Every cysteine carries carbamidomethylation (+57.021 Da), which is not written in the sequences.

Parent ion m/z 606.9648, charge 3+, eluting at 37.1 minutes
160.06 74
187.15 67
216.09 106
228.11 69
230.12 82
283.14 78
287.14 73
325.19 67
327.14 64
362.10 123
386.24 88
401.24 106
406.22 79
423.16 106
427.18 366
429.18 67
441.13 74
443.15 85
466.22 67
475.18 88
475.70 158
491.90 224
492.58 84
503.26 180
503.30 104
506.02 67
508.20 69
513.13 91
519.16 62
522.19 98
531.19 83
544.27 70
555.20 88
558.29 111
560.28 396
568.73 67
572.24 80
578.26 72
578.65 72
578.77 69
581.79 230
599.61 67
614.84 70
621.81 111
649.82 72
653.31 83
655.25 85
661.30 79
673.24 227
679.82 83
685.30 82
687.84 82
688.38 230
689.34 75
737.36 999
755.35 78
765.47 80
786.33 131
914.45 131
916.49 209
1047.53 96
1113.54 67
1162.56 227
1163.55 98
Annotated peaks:
mz,ion
406.22,y3 +QMK
503.26,y4 +P
560.28,y5 +G
688.38,y6 +K
401.24,y7++ +L
916.49,y8 +D
1047.53,y9 +M
1162.56,y10 +D
581.79,y10++
737.36,y13++ +PDV
679.82,y12-H2O++
649.82,b12-H2O++
362.10,internal DMD
427.18,internal PDVD
475.18,internal DMDL
ID: MTLPDVDMDLKGPQMK (0.99)
Modifications: none; Formula: C77H131N19O25S3; Monoisotopic mass: 1817.8726 Da; Precursor mass error: +0.0 ppm; Share of listed intensity explained: 44%; Cleavages seen: 9 of 15; Measured neutral mass: 1817.873 Da; Order not shown by the fragments: M1-L3, P4-V6, Q14-K16

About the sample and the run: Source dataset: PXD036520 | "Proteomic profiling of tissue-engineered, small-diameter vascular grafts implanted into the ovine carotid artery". This one is from Ovis aries. The digest was prepared with trypsin. Instrument: timsTOF Pro.